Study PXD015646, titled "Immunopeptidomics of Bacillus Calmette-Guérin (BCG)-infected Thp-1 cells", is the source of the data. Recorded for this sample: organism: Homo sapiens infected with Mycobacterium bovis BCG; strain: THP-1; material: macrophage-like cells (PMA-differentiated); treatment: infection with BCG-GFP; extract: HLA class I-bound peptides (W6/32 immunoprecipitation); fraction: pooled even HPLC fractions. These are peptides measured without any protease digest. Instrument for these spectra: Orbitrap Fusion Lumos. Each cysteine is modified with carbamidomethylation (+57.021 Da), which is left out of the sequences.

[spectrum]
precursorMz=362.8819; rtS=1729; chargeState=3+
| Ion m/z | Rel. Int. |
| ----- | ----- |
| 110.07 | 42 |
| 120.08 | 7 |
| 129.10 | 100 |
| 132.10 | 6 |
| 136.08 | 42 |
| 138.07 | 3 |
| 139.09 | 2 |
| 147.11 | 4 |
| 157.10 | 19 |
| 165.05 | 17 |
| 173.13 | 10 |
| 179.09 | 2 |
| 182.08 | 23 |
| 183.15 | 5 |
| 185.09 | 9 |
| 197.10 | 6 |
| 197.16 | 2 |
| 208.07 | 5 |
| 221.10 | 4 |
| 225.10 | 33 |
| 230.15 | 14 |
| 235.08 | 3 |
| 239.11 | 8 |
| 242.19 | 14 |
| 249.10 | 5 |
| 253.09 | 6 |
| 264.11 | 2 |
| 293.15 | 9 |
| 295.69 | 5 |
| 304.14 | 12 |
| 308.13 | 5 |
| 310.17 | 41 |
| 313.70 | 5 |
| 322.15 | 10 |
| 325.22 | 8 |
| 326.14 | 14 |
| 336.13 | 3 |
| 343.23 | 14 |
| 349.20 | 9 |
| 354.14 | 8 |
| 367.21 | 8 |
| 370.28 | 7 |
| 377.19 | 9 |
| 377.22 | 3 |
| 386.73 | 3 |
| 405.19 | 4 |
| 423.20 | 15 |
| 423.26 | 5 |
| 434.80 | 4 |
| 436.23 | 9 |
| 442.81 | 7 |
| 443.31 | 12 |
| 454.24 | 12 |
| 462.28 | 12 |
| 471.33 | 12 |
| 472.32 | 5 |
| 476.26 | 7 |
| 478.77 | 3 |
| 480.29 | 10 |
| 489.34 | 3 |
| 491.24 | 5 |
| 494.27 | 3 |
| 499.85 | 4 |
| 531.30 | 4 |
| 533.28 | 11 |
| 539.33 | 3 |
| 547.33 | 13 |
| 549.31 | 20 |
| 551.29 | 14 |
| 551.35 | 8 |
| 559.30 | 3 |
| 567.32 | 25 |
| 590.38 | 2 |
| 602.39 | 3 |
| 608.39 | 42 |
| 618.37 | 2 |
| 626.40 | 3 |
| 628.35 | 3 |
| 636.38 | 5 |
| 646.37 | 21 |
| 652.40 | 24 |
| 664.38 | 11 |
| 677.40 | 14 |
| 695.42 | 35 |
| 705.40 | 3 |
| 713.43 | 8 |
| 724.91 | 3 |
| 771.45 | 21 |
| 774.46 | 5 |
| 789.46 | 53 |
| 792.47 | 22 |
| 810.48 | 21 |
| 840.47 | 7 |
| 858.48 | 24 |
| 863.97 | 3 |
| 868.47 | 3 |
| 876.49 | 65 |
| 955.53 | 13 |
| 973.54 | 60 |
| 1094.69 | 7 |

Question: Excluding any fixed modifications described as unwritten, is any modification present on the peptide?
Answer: The answer is no.

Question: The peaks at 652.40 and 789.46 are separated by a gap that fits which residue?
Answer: The residue mass of histidine (H) is 137.06, which matches the gap of 137.06.

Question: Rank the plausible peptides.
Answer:
* LPSHTKIKY: almost certain, 99%

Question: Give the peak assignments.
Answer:
110.07  imm(H)
136.08  imm(Y)
182.08  y1
183.15  a2
293.15  y2-NH3
304.14  int. PSH-H2O
308.13  int. SHT-H2O
310.17  y2
322.15  int. PSH
325.22  int. TKI-H2O
326.14  int. SHT
343.23  int. TKI
349.20  int. HTK-H2O
367.21  int. HTK
370.28  int. KIK
423.20  int. PSHT
423.26  y3
454.24  int. SHTK
471.33  int. TKIK
480.29  int. HTKI
551.29  int. PSHTK
551.35  y4
636.38  a6
646.37  b6-H2O
652.40  y5
664.38  b6
771.45  y6-H2O
789.46  y6
858.48  y7-H2O
876.49  y7
955.53  y8-H2O
973.54  y8

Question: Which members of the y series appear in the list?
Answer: y1, y2, y3, y4, y5, y6, y7 and y8.

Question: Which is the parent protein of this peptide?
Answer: Spliceosome-associated protein CWC15 homolog (CWC15, Q9P013, Homo sapiens), residues 35 to 43.

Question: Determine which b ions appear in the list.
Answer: b6.